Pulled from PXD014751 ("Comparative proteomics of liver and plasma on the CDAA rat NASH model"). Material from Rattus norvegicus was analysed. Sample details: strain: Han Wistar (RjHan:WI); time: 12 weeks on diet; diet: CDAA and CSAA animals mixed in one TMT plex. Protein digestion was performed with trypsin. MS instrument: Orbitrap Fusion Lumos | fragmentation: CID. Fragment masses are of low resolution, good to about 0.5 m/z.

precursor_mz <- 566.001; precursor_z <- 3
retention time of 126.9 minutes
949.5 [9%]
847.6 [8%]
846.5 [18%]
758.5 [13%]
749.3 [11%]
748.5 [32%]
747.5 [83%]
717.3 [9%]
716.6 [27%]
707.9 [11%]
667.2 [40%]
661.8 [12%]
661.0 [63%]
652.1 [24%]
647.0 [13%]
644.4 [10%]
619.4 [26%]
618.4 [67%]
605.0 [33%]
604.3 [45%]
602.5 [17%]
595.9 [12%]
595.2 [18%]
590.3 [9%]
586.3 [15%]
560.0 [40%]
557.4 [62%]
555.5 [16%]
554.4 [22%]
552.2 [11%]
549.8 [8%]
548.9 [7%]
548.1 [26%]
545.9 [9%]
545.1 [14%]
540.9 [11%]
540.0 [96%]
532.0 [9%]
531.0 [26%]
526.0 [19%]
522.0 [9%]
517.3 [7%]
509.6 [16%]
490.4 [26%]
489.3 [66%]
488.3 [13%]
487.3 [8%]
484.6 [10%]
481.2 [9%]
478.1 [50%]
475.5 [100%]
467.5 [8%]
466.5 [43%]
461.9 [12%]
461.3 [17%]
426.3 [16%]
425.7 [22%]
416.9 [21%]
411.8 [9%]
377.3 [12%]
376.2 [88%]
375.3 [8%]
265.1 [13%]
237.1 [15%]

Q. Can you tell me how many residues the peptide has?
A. 10 amino acid residues.

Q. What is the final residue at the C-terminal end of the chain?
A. Lysine, K.

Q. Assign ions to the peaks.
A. 376.2 [y1 +K[TMT6plex]], 489.3 [y2 +L], 618.4 [y3 +E], 747.5 [y4 +E], 846.5 [y5 +V], 602.5 [y6^2 +K[TMT6plex]], 667.2 [y7^2 +E], 716.6 [y8^2 +V], 478.1 [y8^3], 265.1 [b2 +TY], 425.7 [b5^2 +VEK[TMT6plex]], 949.5 [b6 +V], 475.5 [b6^2], 540.0 [b7^2 +E], 604.3 [b8^2 +E], 661.0 [b9^2 +L], 416.9 [b5-H2O^2], 466.5 [b6-H2O^2], 531.0 [b7-H2O^2], 237.1 [a2], 560.0 [parent-H2O^3], 377.3 [y1 M+1], 490.4 [y2 M+1], 619.4 [y3 M+1], 748.5 [y4 M+1], 847.6 [y5 M+1]

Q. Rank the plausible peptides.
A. TYVEK[TMT6plex]VEELK[TMT6plex] - secure, 99%